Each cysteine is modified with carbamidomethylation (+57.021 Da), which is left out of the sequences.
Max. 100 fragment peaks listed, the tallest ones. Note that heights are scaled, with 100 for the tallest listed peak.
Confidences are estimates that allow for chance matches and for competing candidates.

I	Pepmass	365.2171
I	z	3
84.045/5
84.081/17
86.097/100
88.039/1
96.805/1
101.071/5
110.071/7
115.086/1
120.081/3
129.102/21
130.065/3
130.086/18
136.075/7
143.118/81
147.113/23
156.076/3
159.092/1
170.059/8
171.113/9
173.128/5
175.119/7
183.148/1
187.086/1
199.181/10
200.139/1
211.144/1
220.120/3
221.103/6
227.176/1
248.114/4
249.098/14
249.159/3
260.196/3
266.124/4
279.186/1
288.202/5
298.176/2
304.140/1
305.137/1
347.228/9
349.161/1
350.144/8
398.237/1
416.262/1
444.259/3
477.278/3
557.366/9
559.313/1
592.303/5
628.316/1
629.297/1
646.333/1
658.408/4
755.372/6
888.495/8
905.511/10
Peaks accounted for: 84.045: imm Q-NH3, 84.081: imm K-NH3, 86.097: imm L/I, 101.071: imm Q, 110.071: imm H, 129.102: y1-H2O, 130.086: y1-NH3, 143.118: a2, 147.113: y1, 171.113: b2, 183.148: int. PI-CO, 211.144: int. PI, 260.196: y2, 266.124: int. QH, 279.186: y5(2+), 298.176: int. PIS, 347.228: y3, 398.237: y7(2+), 557.366: y5, 658.408: y6, 905.511: y8-H2O
Candidate sequences:
#1 GIQHTPISIK - 0.99
Modified residues: none
Calculated mass: 1092.6291 Da
Mass error: +0.3 ppm
Explained intensity: 72%
Backbone bonds with an ion: 7 of 9
Source protein: Protein O-linked-mannose beta-1,2-N-acetylglucosaminyltransferase 1 (POMGNT1, Q8WZA1)
Taxon: Homo sapiens
Measured neutral mass: 1092.629 Da
Residues whose order the peaks leave open: G1-I2, P6-I7

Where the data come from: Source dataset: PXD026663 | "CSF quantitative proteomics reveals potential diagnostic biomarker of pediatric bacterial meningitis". This sample is of Homo sapiens origin. Sample conditions: material: cerebrospinal fluid. The digest was prepared with trypsin. Mass spectrometer used: Q Exactive. Fragment peaks have been charge-reduced to 1+ wherever their charge could be determined.